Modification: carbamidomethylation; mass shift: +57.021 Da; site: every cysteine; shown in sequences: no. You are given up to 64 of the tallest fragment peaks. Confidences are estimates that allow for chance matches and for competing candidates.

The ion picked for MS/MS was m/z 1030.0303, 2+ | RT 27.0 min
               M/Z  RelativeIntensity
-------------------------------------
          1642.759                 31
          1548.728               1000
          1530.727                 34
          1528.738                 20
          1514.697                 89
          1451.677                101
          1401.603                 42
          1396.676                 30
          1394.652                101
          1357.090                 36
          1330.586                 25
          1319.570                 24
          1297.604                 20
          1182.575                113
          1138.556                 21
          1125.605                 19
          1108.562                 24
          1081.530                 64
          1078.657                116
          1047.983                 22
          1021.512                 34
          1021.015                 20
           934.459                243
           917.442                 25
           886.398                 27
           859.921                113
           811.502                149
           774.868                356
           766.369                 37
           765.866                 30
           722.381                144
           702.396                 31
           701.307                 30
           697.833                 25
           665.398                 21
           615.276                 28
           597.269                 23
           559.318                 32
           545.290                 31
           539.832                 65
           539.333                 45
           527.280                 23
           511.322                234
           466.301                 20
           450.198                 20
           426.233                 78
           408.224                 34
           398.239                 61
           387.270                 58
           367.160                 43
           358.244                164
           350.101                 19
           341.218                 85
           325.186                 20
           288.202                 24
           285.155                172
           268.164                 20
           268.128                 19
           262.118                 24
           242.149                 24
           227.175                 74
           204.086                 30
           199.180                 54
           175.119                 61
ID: LINK[Acetyl]PGPDTFPDYGDVLR 0.95
Formula: C94H143N23O29; Mass error: +1.9 ppm; Explained intensity: 72%; Bonds covered: 14 of 17; Protein: Death domain-associated protein 6 (DAXX, Q9UER7); Residues: 274-291; Taxon: Homo sapiens; Precursor neutral mass: 2058.046 Da
Labelled peaks: {"175.119": "y1", "199.180": "a2", "227.175": "b2", "268.164": "internal-K[Acetyl]P", "285.155": "internal-NK[Acetyl]", "288.202": "y2", "325.186": "internal-K[Acetyl]PG", "341.218": "b3", "367.160": "internal-PGPD", "387.270": "y3", "398.239": "internal-INK[Acetyl]", "511.322": "b4", "559.318": "y5", "615.276": "internal-PGPDTF", "665.398": "b6", "697.833": "y12(2+)", "722.381": "y6", "765.866": "y14-H2O(2+)", "766.369": "y14-H2O(2+) iso1", "774.868": "y14(2+)", "859.921": "y15(2+)", "917.442": "y8-NH3", "934.459": "y8", "1021.015": "parent-H2O(2+)", "1021.512": "parent-NH3(2+)", "1081.530": "y9", "1108.562": "b10-NH3", "1182.575": "y10", "1297.604": "y11", "1394.652": "y12", "1451.677": "y13", "1530.727": "y14-H2O", "1548.728": "y14"}

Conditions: The analysed material came from Homo sapiens. Recorded for this sample: run type: fraction series; strain: Jurkat; material: cell lysate; extract: ubiquitinated peptides (COFRADIC enrichment); method: Q Exactive. The peptides come from proteins digested with trypsin. The fragmentation method was HCD.